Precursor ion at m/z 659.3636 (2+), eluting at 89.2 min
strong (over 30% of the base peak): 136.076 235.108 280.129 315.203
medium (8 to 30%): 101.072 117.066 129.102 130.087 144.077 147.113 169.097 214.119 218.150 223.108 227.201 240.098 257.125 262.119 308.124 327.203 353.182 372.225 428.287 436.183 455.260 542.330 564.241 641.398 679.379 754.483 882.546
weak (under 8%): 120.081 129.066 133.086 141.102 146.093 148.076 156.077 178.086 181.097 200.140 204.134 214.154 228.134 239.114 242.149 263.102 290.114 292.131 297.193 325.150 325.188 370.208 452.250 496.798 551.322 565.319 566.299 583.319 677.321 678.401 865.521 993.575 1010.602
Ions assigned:
m/z 280.129: a2
m/z 315.203: y3
m/z 136.076: imm Y
m/z 117.066: a1
m/z 308.124: b2
m/z 147.113: y1
m/z 257.125: int QQ
m/z 641.398: y6
m/z 101.072: imm Q
m/z 327.203: int IVN
m/z 218.150: y2
m/z 754.483: y7
m/z 542.330: y5
m/z 564.241: b4
m/z 214.119: int VN
m/z 436.183: b3
m/z 169.097: int PA
m/z 428.287: y4
m/z 129.102: y1-H2O
m/z 882.546: y8
m/z 455.260: int QIVN
m/z 130.087: y1-NH3
m/z 325.188: int NIP
m/z 292.131: int YQ
m/z 290.114: b2-H2O
m/z 200.140: y2-H2O
m/z 1010.602: y9
m/z 141.102: int PA-CO
m/z 214.154: int QI-CO
m/z 993.575: y9-NH3
m/z 677.321: b5
m/z 242.149: int QI
m/z 865.521: y8-NH3
m/z 297.193: y3-H2O
m/z 370.208: int QQI
m/z 228.134: int NI
Ranked matches: {"(cam)-SYQQIVNIPAK": "likely, 70%"}
Neutral mass: 1316.713 Da

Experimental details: Material from Canis lupus familiaris was analysed. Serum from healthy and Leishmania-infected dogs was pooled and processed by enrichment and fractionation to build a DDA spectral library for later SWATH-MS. Conditions of this sample: material: serum; extract: SCX elution 100 mM NH4HCO3. Enzyme used for proteolysis: trypsin. Instrument of acquisition: Q Exactive.